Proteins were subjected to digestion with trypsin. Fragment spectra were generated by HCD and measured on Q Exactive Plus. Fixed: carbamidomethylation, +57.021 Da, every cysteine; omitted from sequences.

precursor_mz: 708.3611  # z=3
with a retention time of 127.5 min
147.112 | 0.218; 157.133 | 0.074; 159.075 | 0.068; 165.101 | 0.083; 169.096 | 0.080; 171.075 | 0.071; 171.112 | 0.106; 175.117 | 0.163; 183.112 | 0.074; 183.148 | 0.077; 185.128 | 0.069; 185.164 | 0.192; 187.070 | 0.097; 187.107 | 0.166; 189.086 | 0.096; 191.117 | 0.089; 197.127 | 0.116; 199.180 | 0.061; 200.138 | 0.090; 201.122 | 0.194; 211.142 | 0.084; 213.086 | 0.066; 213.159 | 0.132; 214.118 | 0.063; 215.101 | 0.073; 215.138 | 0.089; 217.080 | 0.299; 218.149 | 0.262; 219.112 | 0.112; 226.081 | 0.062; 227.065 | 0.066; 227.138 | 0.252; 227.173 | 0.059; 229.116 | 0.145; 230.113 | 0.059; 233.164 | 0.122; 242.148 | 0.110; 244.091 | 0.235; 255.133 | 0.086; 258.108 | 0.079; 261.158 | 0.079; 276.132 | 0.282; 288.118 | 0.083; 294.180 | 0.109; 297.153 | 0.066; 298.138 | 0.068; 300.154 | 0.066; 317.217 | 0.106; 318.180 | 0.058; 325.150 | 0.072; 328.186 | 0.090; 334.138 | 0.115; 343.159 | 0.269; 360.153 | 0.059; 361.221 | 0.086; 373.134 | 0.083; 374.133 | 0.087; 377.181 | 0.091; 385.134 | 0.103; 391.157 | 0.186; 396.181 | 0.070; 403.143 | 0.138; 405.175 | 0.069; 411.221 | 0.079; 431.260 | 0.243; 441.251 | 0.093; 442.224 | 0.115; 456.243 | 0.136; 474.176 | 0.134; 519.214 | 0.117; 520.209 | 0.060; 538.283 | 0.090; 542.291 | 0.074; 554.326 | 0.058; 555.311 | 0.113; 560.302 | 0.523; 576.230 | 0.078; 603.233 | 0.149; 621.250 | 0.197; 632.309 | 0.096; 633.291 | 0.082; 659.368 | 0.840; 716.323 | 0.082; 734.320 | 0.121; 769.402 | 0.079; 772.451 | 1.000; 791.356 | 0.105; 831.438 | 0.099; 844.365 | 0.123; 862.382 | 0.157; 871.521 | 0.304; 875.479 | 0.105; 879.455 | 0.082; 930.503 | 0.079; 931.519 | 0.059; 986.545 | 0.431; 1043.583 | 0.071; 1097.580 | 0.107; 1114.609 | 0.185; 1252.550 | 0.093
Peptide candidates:
1) TDADAFLGAFQDVLVENVAK	0.99
Modified residues: none | Molecular formula: C95H147N23O32 | Precursor error: +1.5 ppm | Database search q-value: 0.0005
Fragment assignments: 147.11 [y1 +K], 218.15 [y2 +A], 317.22 [y3 +V], 431.26 [y4 +N], 560.30 [y5 +E], 659.37 [y6 +V], 772.45 [y7 +L], 871.52 [y8 +V], 986.55 [y9 +D], 1114.61 [y10 +Q], 217.08 [b2 +TD], 288.12 [b3 +A], 403.14 [b4 +D], 474.18 [b5 +A], 621.25 [b6 +F], 791.36 [b8 +LG], 862.38 [b9 +A], 1252.55 [b12 +FQD], 200.14 [y2-18], 201.12 [y2-17], 542.29 [y5-18], 1097.58 [y10-17], 385.13 [b4-18], 603.23 [b6-18], 716.32 [b7-18], 189.09 [a2], 159.08 [int DA-28], 171.11 [int LG], 185.16 [int VL-28], 187.07 [int DA], 187.11 [int DV-28], 191.12 [int AF-28], 213.16 [int VL], 214.12 [int NV], 215.10 [int DV], 219.11 [int AF], 229.12 [int VE], 233.16 [int FL-28], 242.15 [int LGA], 244.09 [int QD], 258.11 [int ADA], 261.16 [int FL], 276.13 [int FQ], 318.18 [int FLG], 328.19 [int DVL], 334.14 [int DAF], 343.16 [int QDV], 373.13 [int DADA], 391.16 [int FQD], 405.18 [int ADAF], 442.22 [int VENV], 456.24 [int QDVL]